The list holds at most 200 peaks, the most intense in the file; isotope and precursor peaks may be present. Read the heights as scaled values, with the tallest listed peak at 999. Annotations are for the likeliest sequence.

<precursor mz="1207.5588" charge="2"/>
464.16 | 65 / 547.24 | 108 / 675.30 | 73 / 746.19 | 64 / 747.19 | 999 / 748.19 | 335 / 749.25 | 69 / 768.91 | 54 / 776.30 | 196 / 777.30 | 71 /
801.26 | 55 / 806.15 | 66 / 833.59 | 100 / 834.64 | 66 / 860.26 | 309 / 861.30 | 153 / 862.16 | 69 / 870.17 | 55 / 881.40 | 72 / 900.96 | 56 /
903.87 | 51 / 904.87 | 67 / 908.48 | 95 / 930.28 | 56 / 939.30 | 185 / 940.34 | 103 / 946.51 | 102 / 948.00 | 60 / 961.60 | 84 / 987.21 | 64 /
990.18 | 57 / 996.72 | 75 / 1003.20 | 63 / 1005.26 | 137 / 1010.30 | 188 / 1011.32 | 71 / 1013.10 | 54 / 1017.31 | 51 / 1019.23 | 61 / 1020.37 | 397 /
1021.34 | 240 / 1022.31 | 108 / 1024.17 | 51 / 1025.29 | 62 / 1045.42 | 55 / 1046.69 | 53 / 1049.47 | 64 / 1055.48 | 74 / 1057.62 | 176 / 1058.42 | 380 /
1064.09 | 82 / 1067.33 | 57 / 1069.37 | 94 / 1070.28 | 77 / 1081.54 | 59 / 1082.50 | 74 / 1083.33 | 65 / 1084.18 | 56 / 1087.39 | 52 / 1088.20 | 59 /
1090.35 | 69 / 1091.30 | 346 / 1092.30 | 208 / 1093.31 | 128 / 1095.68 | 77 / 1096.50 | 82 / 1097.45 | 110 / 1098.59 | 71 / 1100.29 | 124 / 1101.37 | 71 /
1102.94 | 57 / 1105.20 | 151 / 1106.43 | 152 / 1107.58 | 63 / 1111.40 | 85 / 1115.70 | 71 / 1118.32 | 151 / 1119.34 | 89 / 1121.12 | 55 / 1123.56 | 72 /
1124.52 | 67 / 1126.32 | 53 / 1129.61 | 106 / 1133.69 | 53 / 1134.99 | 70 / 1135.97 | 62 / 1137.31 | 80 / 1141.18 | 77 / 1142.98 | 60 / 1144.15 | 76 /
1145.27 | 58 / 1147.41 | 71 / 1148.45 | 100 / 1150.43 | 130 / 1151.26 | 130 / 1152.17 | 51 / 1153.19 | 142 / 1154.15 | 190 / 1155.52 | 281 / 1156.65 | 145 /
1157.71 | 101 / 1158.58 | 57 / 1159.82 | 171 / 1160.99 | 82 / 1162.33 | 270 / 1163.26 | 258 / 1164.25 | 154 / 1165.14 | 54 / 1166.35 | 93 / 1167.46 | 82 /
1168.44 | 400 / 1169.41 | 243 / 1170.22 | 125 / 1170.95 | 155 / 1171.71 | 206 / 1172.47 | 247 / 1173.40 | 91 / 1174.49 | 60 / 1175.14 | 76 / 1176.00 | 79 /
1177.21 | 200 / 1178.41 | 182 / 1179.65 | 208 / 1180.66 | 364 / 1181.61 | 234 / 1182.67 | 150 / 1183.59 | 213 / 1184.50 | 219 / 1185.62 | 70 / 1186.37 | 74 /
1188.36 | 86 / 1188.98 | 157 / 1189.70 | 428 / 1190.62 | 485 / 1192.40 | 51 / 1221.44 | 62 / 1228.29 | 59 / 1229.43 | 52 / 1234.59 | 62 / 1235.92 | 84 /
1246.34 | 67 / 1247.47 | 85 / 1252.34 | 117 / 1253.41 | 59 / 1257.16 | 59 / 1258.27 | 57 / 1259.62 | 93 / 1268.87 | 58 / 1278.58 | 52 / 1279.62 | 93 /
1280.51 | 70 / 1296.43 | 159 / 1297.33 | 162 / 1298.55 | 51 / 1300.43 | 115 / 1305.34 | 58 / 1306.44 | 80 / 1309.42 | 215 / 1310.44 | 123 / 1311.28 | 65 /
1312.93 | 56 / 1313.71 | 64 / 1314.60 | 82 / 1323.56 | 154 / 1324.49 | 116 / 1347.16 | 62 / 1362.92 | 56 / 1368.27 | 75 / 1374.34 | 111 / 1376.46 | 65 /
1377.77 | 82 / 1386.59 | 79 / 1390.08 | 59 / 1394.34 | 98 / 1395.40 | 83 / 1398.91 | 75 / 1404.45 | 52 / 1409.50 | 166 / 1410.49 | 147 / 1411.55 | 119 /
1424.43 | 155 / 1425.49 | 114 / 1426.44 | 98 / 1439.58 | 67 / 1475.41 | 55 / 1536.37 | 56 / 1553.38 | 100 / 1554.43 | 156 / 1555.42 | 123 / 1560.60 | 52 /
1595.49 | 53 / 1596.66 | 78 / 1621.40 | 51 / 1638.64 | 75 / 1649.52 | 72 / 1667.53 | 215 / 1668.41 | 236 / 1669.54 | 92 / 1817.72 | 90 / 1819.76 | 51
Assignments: 547.24 (y5), 675.30 (y6), 776.30 (y7), 777.30 (y7 iso1), 801.26 (b8-H2O), 939.30 (y8), 940.34 (y8 iso1), 1005.26 (b9), 1010.30 (y9), 1011.32 (y9 iso1), 1020.37 (y18^2+), 1111.40 (y10), 1118.32 (b10), 1119.34 (b10 iso1), 1168.44 (y11), 1169.41 (y11 iso1), 1278.58 (y12-H2O), 1279.62 (y12-NH3), 1280.51 (y12-NH3 iso1), 1296.43 (y12), 1297.33 (y12 iso1), 1386.59 (b13-H2O), 1638.64 (b15)
Top hit: STDASLDEWLQGTAYTQSQANK
Probability correct: 0.90
Other candidates: nothing close
Share of listed intensity explained: 14%
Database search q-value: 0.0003
Residues the ladder does not order: S1-A4, S5-W9, S18-K22

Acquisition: Digestion of the proteins employed trypsin. The spectra were recorded with CID fragmentation. Fragment masses are of low resolution, good to about 0.5 m/z.